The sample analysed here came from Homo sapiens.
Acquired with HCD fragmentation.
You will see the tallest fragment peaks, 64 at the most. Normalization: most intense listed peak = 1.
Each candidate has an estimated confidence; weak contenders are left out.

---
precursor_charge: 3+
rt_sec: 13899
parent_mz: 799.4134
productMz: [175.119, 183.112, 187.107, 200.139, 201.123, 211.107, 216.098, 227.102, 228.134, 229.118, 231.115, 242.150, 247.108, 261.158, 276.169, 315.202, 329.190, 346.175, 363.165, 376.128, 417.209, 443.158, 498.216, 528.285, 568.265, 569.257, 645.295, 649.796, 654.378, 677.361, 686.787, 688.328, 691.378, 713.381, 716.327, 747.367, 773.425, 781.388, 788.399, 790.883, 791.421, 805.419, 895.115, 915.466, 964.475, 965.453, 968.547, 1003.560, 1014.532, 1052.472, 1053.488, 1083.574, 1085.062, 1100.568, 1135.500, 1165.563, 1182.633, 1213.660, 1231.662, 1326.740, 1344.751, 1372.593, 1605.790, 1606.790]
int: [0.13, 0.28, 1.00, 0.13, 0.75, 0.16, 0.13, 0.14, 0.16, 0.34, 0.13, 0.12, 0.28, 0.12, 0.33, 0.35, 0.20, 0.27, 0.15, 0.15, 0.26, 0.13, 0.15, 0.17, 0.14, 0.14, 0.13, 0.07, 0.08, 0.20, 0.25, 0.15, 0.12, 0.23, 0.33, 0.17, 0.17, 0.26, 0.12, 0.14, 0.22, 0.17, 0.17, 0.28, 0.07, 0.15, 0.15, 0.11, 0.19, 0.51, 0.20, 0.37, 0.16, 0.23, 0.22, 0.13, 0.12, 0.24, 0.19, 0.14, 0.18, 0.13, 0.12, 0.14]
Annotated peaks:
187.11: y2+
201.12: a2+
1052.47: y9+
315.20: y3+
229.12: b2+
1213.66: b11-H2O+
1100.57: b10-H2O+
677.36: y6+
1231.66: b11+
1344.75: b12+
805.42: y7+
773.43: b7-H2O+
211.11: b2-H2O+
376.13: SC[Carbamidomethyl]Q internal
965.45: y8+
363.17: SQF internal
1606.79: y14+ iso1
1326.74: b12-H2O+
1165.56: y10+
788.40: y7-NH3+
1605.79: y14+
654.38: b6+
ID: EVIQALHPETLISC[Carbamidomethyl]QSQFKPA (prob. 99%)
Modifications: carbamidomethylation on C14
Precursor mass error: -0.9 ppm
Bond coverage: 10 of 20
Protein: Nuclear pore membrane glycoprotein 210 (NUP210, Q8TEM1)
Neutral mass: 2395.218 Da